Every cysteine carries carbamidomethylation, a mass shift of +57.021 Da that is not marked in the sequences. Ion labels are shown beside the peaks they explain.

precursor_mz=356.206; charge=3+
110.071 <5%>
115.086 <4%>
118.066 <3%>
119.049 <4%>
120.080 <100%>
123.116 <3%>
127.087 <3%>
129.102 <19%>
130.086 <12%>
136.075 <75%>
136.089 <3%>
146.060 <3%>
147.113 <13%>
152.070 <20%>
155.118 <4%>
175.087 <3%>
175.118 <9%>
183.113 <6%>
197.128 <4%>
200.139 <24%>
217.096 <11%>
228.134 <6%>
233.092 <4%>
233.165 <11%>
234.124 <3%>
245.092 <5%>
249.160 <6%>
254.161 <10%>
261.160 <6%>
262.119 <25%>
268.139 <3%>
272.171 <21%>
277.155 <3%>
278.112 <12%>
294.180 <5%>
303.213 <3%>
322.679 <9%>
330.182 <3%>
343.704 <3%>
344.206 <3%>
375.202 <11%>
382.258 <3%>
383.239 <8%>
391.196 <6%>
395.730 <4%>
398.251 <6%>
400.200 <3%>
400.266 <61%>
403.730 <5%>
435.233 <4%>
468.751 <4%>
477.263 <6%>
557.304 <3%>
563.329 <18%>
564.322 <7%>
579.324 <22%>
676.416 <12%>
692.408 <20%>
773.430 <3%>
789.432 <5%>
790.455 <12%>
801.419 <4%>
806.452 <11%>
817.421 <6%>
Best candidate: unassigned
Observed mass: 1065.596 Da

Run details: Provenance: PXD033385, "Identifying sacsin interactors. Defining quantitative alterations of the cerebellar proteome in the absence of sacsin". Species listed for the study: Homo sapiens and Mus musculus. Sample conditions: strain: C57BL/6; material: cerebellum; genotype: Sacs knockout; extract: whole tissue lysate (8 M urea); method: Orbitrap Exploris 480. enzyme=trypsin. Fragmentation = HCD.